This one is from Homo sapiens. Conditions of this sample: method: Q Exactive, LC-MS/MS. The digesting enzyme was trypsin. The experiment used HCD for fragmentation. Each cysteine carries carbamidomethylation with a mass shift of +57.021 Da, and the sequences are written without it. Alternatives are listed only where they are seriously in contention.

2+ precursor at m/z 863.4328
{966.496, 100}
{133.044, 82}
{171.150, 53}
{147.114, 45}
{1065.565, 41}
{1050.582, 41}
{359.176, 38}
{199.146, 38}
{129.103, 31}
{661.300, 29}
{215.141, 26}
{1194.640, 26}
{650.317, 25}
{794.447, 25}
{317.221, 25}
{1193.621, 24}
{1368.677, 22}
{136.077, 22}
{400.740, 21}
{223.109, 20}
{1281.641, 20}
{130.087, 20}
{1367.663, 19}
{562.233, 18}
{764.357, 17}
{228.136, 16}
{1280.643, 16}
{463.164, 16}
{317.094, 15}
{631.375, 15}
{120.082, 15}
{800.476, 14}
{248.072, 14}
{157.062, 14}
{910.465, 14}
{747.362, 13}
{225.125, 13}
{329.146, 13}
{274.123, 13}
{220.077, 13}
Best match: VVCSSGAVGN(+0.98)YSGGLAVK
Conf.: high
Calculated monoisotopic mass: 1724.8403 Da
Precursor error: +6.2 ppm
Protein's organism: Homo sapiens
Residues whose order the peaks leave open: G6-A7, G9-N10, S12-L15, A16-V17
Peak annotations:
{966.496, 100} (y10)
{133.044, 82} (imm C(cam))
{171.150, 53} (a2)
{147.114, 45} (y1)
{1065.565, 41} (y11)
{1050.582, 41} (none)
{359.176, 38} (b3)
{199.146, 38} (b2)
{129.103, 31} (y1-H2O)
{661.300, 29} (b7)
{215.141, 26} (none)
{1194.640, 26} (none)
{650.317, 25} (none)
{794.447, 25} (y8)
{317.221, 25} (y3)
{1193.621, 24} (y13)
{1368.677, 22} (y15 M+1)
{136.077, 22} (imm Y)
{400.740, 21} (none)
{223.109, 20} (none)
{1281.641, 20} (y14 M+1)
{130.087, 20} (y1-NH3)
{1367.663, 19} (y15)
{562.233, 18} (none)
{764.357, 17} (y16 2+)
{228.136, 16} (internal GAV)
{1280.643, 16} (y14)
{463.164, 16} (none)
{317.094, 15} (none)
{631.375, 15} (y7)
{120.082, 15} (none)
{800.476, 14} (none)
{248.072, 14} (internal CS)
{157.062, 14} (none)
{910.465, 14} (none)
{747.362, 13} (none)
{225.125, 13} (none)
{329.146, 13} (none)
{274.123, 13} (none)
{220.077, 13} (internal CS-CO)